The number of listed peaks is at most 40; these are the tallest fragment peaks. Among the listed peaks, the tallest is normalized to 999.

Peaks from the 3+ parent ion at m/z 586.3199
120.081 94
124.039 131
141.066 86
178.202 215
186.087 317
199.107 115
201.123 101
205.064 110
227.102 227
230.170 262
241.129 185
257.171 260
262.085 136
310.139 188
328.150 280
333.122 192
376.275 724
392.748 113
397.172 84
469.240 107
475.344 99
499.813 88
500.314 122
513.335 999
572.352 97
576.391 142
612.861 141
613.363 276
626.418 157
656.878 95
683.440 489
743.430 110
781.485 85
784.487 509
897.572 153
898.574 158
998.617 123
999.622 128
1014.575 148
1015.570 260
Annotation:
y2: 513.335
y1: 376.275
y5: 784.487
y4: 683.440
b3: 186.087
internal-PET: 328.150
intact tag: 230.170
y2(2+): 257.171
internal-PE: 227.102
b4: 333.122
internal-PET-18: 310.139
y6 M+1: 898.574
y3: 626.418
y6: 897.572
y9(2+): 612.861
internal-GGM(+15.99): 262.085
y7 M+1: 999.622
y7: 998.617
internal-PE-28: 199.107
y5(2+): 392.748
internal-GM(+15.99): 205.064
b6-64: 469.240
internal-LS: 201.123
y7(2+): 499.813
Match: AGGM(+15.99)LSPETLTGIHK(+229.16) [secure]
Modifications: oxidation on M4 and a TMT 6/10/11-plex tag on K15; Monoisotopic mass: 1755.9392 Da; Mass error: -0.8 ppm; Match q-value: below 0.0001; Protein: Interferon gamma inducible protein 47 (Ifi47, Q99M59); Residues: 35-49; Species: Mus musculus; Precursor neutral mass: 1755.938 Da; Order not fixed by the main ion series: A1-G3, L5-S6, P7-E8

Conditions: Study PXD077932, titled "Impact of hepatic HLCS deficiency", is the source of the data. The sample originates from Mus musculus. The sample: run type: fraction series; material: liver; genotype: Hlcs floxed; time: 24 h fasted; tmt mix: eGFP-injected control and iCre-injected Hlcs liver knockout; fraction: 14. Proteins were subjected to digestion with trypsin. Precursors were fragmented using HCD; instrument: Orbitrap Fusion Lumos.